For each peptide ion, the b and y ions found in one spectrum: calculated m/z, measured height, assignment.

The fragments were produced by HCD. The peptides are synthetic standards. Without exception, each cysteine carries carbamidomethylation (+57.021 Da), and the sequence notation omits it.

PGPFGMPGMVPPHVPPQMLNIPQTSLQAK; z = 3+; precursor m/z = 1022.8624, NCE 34
Masse 147.113 Int. 23 <y1>, Masse 155.081 Int. 15 <b2>, Masse 218.150 Int. 15 <y2>, Masse 346.208 Int. 11 <y3>, Masse 399.203 Int. 15 <b4>
Masse 456.224 Int. 18 <b5>, Masse 459.293 Int. 9 <y4>, Masse 546.325 Int. 12 <y5>, Masse 587.265 Int. 48 <b6>, Masse 647.372 Int. 12 <y6>
Masse 651.810 Int. 22 <b13²⁺>, Masse 684.317 Int. 25 <b7>, Masse 784.927 Int. 6 <y14²⁺>, Masse 833.453 Int. 100 <y15²⁺>, Masse 872.379 Int. 22 <b9>
Masse 872.484 Int. 88 <y8>, Masse 971.448 Int. 84 <b10>, Masse 985.568 Int. 11 <y9>, Masse 1048.570 Int. 10 <y19²⁺>, Masse 1098.052 Int. 9 <b21²⁺>
Masse 1099.611 Int. 12 <y10>, Masse 1240.661 Int. 13 <y23²⁺>, Masse 1302.612 Int. 31 <b13>, Masse 1343.735 Int. 10 <y12>, Masse 1401.681 Int. 72 <b14>
Masse 1568.846 Int. 9 <y14>, Masse 1665.899 Int. 48 <y15>

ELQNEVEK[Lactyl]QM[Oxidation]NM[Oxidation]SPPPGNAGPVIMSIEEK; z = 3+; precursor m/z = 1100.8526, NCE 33
Masse 147.113 Int. 22 <y1>, Masse 243.134 Int. 17 <b2>, Masse 276.155 Int. 28 <y2>, Masse 371.193 Int. 13 <b3>, Masse 405.198 Int. 23 <y3>
Masse 518.282 Int. 14 <y4>, Masse 605.314 Int. 35 <y5>, Masse 614.278 Int. 20 <b5>, Masse 713.346 Int. 13 <b6>, Masse 721.371 Int. 21 <y14²⁺>
Masse 736.355 Int. 46 <y6>, Masse 769.898 Int. 100 <y15²⁺>, Masse 818.424 Int. 76 <y16²⁺>, Masse 849.439 Int. 22 <y7>, Masse 1045.560 Int. 31 <y9>
Masse 1102.581 Int. 45 <y10>, Masse 1173.618 Int. 14 <y11>, Masse 1441.736 Int. 51 <y14>, Masse 1538.788 Int. 49 <y15>, Masse 1635.841 Int. 35 <y16>

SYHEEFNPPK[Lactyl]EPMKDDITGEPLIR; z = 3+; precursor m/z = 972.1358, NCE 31
Masse 175.119 Int. 25 <y1>, Masse 251.103 Int. 1 <b2>, Masse 288.203 Int. 3 <y2>, Masse 388.162 Int. 52 <b3>, Masse 397.161 Int. 1 <b6²⁺>
Masse 401.287 Int. 1 <y3>, Masse 498.340 Int. 26 <y4>, Masse 517.204 Int. 21 <b4>, Masse 627.382 Int. 1 <y5>, Masse 628.846 Int. 13 <y11²⁺>
Masse 646.247 Int. 33 <b5>, Masse 684.404 Int. 8 <y6>, Masse 715.815 Int. 1 <b11²⁺>, Masse 742.893 Int. 21 <y13²⁺>, Masse 785.452 Int. 7 <y7>
Masse 793.315 Int. 28 <b6>, Masse 807.414 Int. 1 <y14²⁺>, Masse 893.909 Int. 2 <b14²⁺>, Masse 898.536 Int. 11 <y8>, Masse 907.358 Int. 26 <b7>
Masse 955.998 Int. 11 <y16²⁺>, Masse 1004.411 Int. 3 <b8>, Masse 1004.525 Int. 100 <y17²⁺>, Masse 1008.936 Int. 2 <b16²⁺>, Masse 1013.563 Int. 13 <y9>
Masse 1061.546 Int. 9 <y18²⁺>, Masse 1065.478 Int. 2 <b17²⁺>, Masse 1101.464 Int. 3 <b9>, Masse 1128.589 Int. 10 <y10>, Masse 1135.080 Int. 9 <y19²⁺>
Masse 1144.512 Int. 3 <b19²⁺>, Masse 1199.602 Int. 4 <y20²⁺>, Masse 1256.684 Int. 3 <y11>, Masse 1264.123 Int. 9 <y21²⁺>, Masse 1301.580 Int. 2 <b10>
Masse 1332.652 Int. 1 <y22²⁺>, Masse 1387.725 Int. 2 <y12>, Masse 1430.622 Int. 5 <b11>, Masse 1484.778 Int. 18 <y13>, Masse 1613.820 Int. 2 <y14>
Masse 1813.936 Int. 1 <y15>, Masse 1910.989 Int. 4 <y16>

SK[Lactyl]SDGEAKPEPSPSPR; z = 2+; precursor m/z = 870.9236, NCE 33
Masse 175.119 Int. 13 <y1>, Masse 272.172 Int. 8 <y2>, Masse 288.155 Int. 17 <b2>, Masse 375.187 Int. 7 <b3>, Masse 456.257 Int. 10 <y4>
Masse 626.320 Int. 11 <y12²⁺>, Masse 640.341 Int. 44 <y6>, Masse 727.350 Int. 17 <y14²⁺>, Masse 747.316 Int. 7 <b7>, Masse 769.384 Int. 7 <y7>
Masse 827.408 Int. 7 <y15²⁺>, Masse 866.437 Int. 100 <y8>, Masse 994.532 Int. 31 <y9>, Masse 1065.569 Int. 28 <y10>, Masse 1101.506 Int. 7 <b10>
Masse 1251.633 Int. 14 <y12>, Masse 1366.660 Int. 7 <y13>, Masse 1453.692 Int. 19 <y14>

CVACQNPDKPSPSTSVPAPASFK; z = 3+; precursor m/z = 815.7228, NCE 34
Masse 147.113 Int. 22 <y1>, Masse 260.106 Int. 42 <b2>, Masse 294.181 Int. 8 <y2>, Masse 331.143 Int. 30 <b3>, Masse 359.200 Int. 3 <y7²⁺>
Masse 381.213 Int. 20 <y3>, Masse 491.174 Int. 7 <b4>, Masse 549.303 Int. 63 <y5>, Masse 620.340 Int. 7 <y6>, Masse 717.393 Int. 100 <y7>
Masse 733.276 Int. 8 <b6>, Masse 750.906 Int. 4 <y15²⁺>, Masse 808.420 Int. 47 <y16²⁺>, Masse 903.493 Int. 9 <y9>, Masse 1004.541 Int. 8 <y10>
Masse 1091.573 Int. 8 <y11>, Masse 1093.531 Int. 6 <y21²⁺>, Masse 1188.626 Int. 14 <y12>, Masse 1257.535 Int. 4 <b11>, Masse 1275.658 Int. 4 <y13>
Masse 1372.711 Int. 17 <y14>

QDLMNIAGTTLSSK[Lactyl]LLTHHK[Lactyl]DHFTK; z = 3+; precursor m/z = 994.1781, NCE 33
Masse 147.113 Int. 15 <y1>, Masse 244.093 Int. 74 <b2>, Masse 248.160 Int. 5 <y2>, Masse 357.177 Int. 95 <b3>, Masse 395.229 Int. 17 <y3>
Masse 488.217 Int. 7 <b4>, Masse 532.288 Int. 47 <y4>, Masse 602.260 Int. 9 <b5>, Masse 611.802 Int. 5 <y9²⁺>, Masse 647.315 Int. 22 <y5>
Masse 847.431 Int. 21 <y6>, Masse 868.460 Int. 16 <y13²⁺>, Masse 911.976 Int. 22 <y14²⁺>, Masse 968.518 Int. 12 <y15²⁺>, Masse 984.490 Int. 44 <y7>
Masse 1019.042 Int. 16 <y16²⁺>, Masse 1069.566 Int. 16 <y17²⁺>, Masse 1098.076 Int. 60 <y18²⁺>, Masse 1121.549 Int. 35 <y8>, Masse 1133.595 Int. 100 <y19²⁺>
Masse 1190.137 Int. 27 <y20²⁺>, Masse 1222.596 Int. 40 <y9>, Masse 1247.158 Int. 32 <y21²⁺>, Masse 1312.679 Int. 18 <y22²⁺>, Masse 1335.680 Int. 29 <y10>
Masse 1448.765 Int. 15 <y11>, Masse 1735.913 Int. 15 <y13>, Masse 1822.945 Int. 16 <y14>

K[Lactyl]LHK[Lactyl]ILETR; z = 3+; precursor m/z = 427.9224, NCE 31
Masse 175.119 Int. 24 <y1>, Masse 226.137 Int. 2 <b3²⁺>, Masse 259.650 Int. 7 <y4²⁺>, Masse 276.167 Int. 58 <y2>, Masse 314.207 Int. 7 <b2>
Masse 316.192 Int. 1 <y5²⁺>, Masse 326.195 Int. 24 <b4²⁺>, Masse 382.737 Int. 6 <b5²⁺>, Masse 405.209 Int. 81 <y3>, Masse 416.250 Int. 2 <y6²⁺>
Masse 439.279 Int. 1 <b6²⁺>, Masse 451.266 Int. 42 <b3>, Masse 484.780 Int. 24 <y7²⁺>, Masse 503.800 Int. 1 <b7²⁺>, Masse 518.293 Int. 100 <y4>
Masse 541.322 Int. 15 <y8²⁺>, Masse 631.377 Int. 21 <y5>, Masse 651.382 Int. 38 <b4>, Masse 764.466 Int. 23 <b5>, Masse 831.493 Int. 11 <y6>
Masse 877.551 Int. 3 <b6>

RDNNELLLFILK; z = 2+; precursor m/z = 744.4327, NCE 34
Masse 147.113 Int. 44 <y1>, Masse 260.197 Int. 49 <y2>, Masse 371.678 Int. 15 <b6²⁺>, Masse 373.281 Int. 12 <y3>, Masse 428.220 Int. 21 <b7²⁺>
Masse 484.762 Int. 15 <b8²⁺>, Masse 520.349 Int. 12 <y4>, Masse 558.296 Int. 6 <b9²⁺>, Masse 629.264 Int. 10 <b5>, Masse 742.348 Int. 35 <b6>
Masse 855.432 Int. 55 <b7>, Masse 968.516 Int. 80 <b8>, Masse 1115.584 Int. 100 <b9>, Masse 1228.668 Int. 51 <b10>, Masse 1341.753 Int. 17 <b11>

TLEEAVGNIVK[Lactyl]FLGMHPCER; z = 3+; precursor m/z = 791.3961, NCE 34
Masse 175.119 Int. 99 <y1>, Masse 215.139 Int. 100 <b2>, Masse 344.182 Int. 27 <b3>

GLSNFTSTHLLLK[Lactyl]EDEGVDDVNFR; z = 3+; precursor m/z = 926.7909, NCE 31
Masse 171.113 Int. 27 <b2>, Masse 175.119 Int. 100 <y1>, Masse 258.145 Int. 25 <b3>, Masse 322.187 Int. 7 <y2>, Masse 436.230 Int. 23 <y3>
Masse 519.256 Int. 10 <b5>, Masse 535.299 Int. 20 <y4>, Masse 586.309 Int. 3 <b11²⁺>, Masse 620.304 Int. 7 <b6>, Masse 647.781 Int. 8 <y11²⁺>
Masse 650.326 Int. 21 <y5>, Masse 765.353 Int. 44 <y6>, Masse 804.381 Int. 16 <y13²⁺>, Masse 808.384 Int. 6 <b8>, Masse 864.421 Int. 30 <y7>
Masse 917.465 Int. 15 <y15²⁺>, Masse 921.442 Int. 23 <y8>, Masse 1050.485 Int. 9 <y9>, Masse 1058.526 Int. 20 <b10>, Masse 1080.034 Int. 8 <y18²⁺>
Masse 1130.558 Int. 13 <y19²⁺>, Masse 1165.512 Int. 8 <y10>, Masse 1171.611 Int. 4 <b11>, Masse 1204.092 Int. 6 <y20²⁺>, Masse 1284.695 Int. 36 <b12>
Masse 1294.555 Int. 7 <y11>, Masse 1304.630 Int. 14 <y22²⁺>, Masse 1494.671 Int. 4 <y12>, Masse 1607.755 Int. 6 <y13>, Masse 1613.853 Int. 3 <b14>

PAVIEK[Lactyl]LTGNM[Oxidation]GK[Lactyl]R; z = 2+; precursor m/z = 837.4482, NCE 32
Masse 169.097 Int. 100 <b2>, Masse 175.119 Int. 82 <y1>, Masse 268.166 Int. 91 <b3>, Masse 381.250 Int. 22 <b4>, Masse 432.257 Int. 4 <y3>
Masse 510.292 Int. 27 <b5>, Masse 579.292 Int. 7 <y4>, Masse 650.334 Int. 2 <b12²⁺>, Masse 693.335 Int. 3 <y5>, Masse 710.408 Int. 31 <b6>
Masse 750.356 Int. 30 <y6>, Masse 823.492 Int. 3 <b7>, Masse 851.404 Int. 69 <y7>, Masse 924.540 Int. 6 <b8>, Masse 964.488 Int. 43 <y8>
Masse 1164.604 Int. 34 <y9>, Masse 1293.647 Int. 16 <y10>, Masse 1299.661 Int. 35 <b12>, Masse 1406.731 Int. 17 <y11>, Masse 1499.777 Int. 4 <b13>

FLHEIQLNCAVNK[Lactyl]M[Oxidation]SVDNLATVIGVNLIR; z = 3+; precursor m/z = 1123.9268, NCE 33
Masse 175.119 Int. 62 <y1>, Masse 515.330 Int. 29 <y4>, Masse 527.261 Int. 41 <b4>, Masse 640.345 Int. 31 <b5>, Masse 671.420 Int. 52 <y6>
Masse 768.404 Int. 34 <b6>, Masse 784.504 Int. 88 <y7>, Masse 881.488 Int. 26 <b7>, Masse 883.572 Int. 55 <y8>, Masse 984.620 Int. 72 <y9>
Masse 1055.657 Int. 100 <y10>, Masse 1397.811 Int. 42 <y13>, Masse 1583.911 Int. 31 <y15>

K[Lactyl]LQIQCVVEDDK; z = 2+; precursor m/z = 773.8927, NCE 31
Masse 147.113 Int. 19 <y1>, Masse 262.140 Int. 46 <y2>, Masse 314.207 Int. 95 <b2>, Masse 377.167 Int. 35 <y3>, Masse 432.692 Int. 1 <y7²⁺>
Masse 442.266 Int. 100 <b3>, Masse 496.721 Int. 1 <y8²⁺>, Masse 506.209 Int. 52 <y4>, Masse 555.350 Int. 18 <b4>, Masse 605.278 Int. 44 <y5>
Masse 683.409 Int. 5 <b5>, Masse 704.346 Int. 22 <y6>, Masse 1170.619 Int. 1 <b9>, Masse 1233.578 Int. 1 <y10>